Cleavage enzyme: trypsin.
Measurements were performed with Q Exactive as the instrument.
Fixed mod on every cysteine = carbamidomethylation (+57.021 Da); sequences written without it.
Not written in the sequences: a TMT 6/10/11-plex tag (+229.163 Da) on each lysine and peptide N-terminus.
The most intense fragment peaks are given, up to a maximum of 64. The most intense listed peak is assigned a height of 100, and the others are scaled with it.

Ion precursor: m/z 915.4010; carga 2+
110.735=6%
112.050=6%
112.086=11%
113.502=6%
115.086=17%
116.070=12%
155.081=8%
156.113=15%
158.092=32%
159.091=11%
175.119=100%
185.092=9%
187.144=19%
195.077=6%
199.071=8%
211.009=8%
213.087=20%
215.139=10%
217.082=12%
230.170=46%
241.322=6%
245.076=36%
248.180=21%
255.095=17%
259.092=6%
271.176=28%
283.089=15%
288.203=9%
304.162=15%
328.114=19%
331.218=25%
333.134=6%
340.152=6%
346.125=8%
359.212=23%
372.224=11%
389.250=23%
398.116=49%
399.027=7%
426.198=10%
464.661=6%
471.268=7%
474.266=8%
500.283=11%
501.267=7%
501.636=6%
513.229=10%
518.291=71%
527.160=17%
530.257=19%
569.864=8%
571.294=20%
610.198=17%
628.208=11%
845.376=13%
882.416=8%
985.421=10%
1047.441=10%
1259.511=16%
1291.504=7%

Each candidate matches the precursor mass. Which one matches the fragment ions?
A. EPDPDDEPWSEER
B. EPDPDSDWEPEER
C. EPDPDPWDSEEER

It's B: EPDPDSDWEPEER. The counts of b and y ions that match are 6 for A, 9 for B and 6 for C.

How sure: 0.98
Ions assigned: 175.119 -> y1, 304.162 -> y2, 530.257 -> y4, 845.376 -> y6, 1047.441 -> y8, 1259.511 -> y10, 359.212 -> b1, 571.294 -> b3, 985.421 -> b7, 158.092 -> y1-NH3, 513.229 -> y4-NH3, 331.218 -> a1, 328.114 -> int DPD, 112.086 -> immonium R-NH3, 159.091 -> immonium W, 230.170 -> cleaved tag